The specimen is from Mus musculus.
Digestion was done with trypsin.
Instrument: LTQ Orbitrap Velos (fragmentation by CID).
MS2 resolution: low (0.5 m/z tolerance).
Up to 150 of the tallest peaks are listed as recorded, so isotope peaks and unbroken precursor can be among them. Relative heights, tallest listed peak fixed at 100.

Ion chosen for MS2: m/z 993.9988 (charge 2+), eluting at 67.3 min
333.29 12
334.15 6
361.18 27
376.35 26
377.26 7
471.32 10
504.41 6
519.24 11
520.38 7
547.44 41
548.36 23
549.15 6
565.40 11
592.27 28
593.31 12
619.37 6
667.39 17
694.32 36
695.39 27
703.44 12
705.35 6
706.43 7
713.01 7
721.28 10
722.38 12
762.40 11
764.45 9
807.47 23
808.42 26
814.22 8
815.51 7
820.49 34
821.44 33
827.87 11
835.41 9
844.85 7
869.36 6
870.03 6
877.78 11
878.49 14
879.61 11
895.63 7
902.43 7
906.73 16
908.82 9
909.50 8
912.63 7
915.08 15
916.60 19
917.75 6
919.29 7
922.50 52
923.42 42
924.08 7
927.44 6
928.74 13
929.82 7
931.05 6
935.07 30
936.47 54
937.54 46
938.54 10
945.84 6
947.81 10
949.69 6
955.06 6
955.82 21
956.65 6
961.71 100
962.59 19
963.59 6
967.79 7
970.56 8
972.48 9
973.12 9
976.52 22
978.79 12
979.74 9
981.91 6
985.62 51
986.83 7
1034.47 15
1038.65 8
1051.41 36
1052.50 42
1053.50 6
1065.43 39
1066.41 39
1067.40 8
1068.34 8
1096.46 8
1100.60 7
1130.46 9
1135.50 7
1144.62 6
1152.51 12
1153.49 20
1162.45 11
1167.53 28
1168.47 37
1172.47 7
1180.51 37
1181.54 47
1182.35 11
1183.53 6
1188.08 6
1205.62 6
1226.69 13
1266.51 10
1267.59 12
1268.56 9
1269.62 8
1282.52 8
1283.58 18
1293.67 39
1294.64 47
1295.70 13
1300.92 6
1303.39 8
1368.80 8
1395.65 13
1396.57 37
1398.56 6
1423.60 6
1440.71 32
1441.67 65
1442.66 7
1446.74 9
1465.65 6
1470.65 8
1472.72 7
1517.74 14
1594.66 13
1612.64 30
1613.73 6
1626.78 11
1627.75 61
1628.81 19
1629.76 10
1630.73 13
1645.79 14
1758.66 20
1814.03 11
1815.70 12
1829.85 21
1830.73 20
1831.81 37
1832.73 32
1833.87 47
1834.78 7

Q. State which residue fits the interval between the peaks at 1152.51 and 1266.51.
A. The step is 114.00; asparagine (N) has residue mass 114.04 and matches it.

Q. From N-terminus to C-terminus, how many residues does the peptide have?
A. It contains 12 residues.

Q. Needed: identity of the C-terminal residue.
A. Residue: lysine (K).

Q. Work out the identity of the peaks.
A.
376.35,y(1) +K(tmt)
592.27,y(3) +SE
835.41,y(5) +NE
922.50,y(6) +S
1051.41,y(7) +E
1180.51,y(8) +E
1293.67,y(9) +L
1440.71,y(10) +F
1626.78,y(11) +W
361.18,b(1) +(tmt)-M
547.44,b(2) +W
694.32,b(3) +F
807.47,b(4) +L
936.47,b(5) +E
1065.43,b(6) +E
1152.51,b(7) +S
1266.51,b(8) +N
1395.65,b(9) +E
1034.47,y(7)-NH3
1423.60,y(10)-NH3
1465.65,b(10)-NH3
1594.66,b(11)-NH3
333.29,a(1)
519.24,a(2)
721.28,y(4) or y(10)++
377.26,y(1) isotope
593.31,y(3) isotope

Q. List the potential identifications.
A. (tmt)-MWFLEESNESEK(tmt)
Match confidence: very high, 99%

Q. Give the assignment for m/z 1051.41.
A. It is y(7) at m/z 1051.41: the last 7 residues (ESNESEK), charge 1+.

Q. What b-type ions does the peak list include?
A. b1, b2, b3, b4, b5, b6, b7, b8 and b9.

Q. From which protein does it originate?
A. Intermembrane lipid transfer protein VPS13A (Vps13a, Q5H8C4), residues 1690 to 1701.

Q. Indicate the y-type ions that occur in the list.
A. y1, y3, y5, y6, y7, y8, y9, y10 and y11.